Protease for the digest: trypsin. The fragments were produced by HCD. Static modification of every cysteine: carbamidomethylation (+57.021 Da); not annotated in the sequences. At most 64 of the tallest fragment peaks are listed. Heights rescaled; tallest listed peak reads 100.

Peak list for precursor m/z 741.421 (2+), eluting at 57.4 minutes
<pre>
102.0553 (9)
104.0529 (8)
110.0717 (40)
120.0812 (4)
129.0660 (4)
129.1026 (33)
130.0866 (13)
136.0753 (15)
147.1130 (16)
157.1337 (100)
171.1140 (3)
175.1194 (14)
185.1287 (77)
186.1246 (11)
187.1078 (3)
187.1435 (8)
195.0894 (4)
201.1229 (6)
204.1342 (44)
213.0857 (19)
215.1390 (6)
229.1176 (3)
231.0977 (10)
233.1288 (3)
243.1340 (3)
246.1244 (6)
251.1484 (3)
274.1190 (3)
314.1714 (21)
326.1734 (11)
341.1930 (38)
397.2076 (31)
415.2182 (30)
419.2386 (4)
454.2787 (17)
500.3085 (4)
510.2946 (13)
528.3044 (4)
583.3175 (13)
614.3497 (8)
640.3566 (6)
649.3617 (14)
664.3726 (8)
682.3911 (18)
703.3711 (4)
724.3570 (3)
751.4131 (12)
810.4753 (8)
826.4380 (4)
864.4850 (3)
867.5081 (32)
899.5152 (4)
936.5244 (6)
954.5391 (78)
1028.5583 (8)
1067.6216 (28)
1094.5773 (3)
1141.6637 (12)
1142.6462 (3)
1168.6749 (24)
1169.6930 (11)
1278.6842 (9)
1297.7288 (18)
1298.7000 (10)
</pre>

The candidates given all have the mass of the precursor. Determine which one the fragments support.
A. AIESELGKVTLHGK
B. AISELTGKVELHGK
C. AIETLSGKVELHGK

Answer C: AIETLSGKVELHGK.

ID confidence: 0.99
Labelled peaks: 147.1130 -> y(1) +K; 204.1342 -> y(2) +G; 341.1930 -> y(3) +H; 454.2787 -> y(4) +L; 583.3175 -> y(5) +E; 682.3911 -> y(6) +V; 810.4753 -> y(7) +K; 867.5081 -> y(8) +G; 954.5391 -> y(9) +S; 1067.6216 -> y(10) +L; 1168.6749 -> y(11) +T; 1297.7288 -> y(12) +E; 649.3617 -> y(12) 2+; 185.1287 -> b(2) +AI; 314.1714 -> b(3) +E; 415.2182 -> b(4) +T; 528.3044 -> b(5) +L; 899.5152 -> b(9); 1028.5583 -> b(10) +E; 1141.6637 -> b(11) +L; 1278.6842 -> b(12) +H; 129.1026 -> y(1)-H2O; 130.0866 -> y(1)-NH3; 186.1246 -> y(2)-H2O; 187.1078 -> y(2)-NH3; 664.3726 -> y(6)-H2O; 936.5244 -> y(9)-H2O; 640.3566 -> y(12)-H2O 2+; 397.2076 -> b(4)-H2O; 510.2946 -> b(5)-H2O; 157.1337 -> a(2); 500.3085 -> a(5); 187.1435 -> TL-CO internal; 195.0894 -> HG internal; 201.1229 -> LS internal; 213.0857 -> ET-H2O internal; 215.1390 -> TL internal; 229.1176 -> VE internal; 231.0977 -> ET internal; 243.1340 -> IE internal; 251.1484 -> LH internal; 102.0553 -> imm(E); 110.0717 -> imm(H)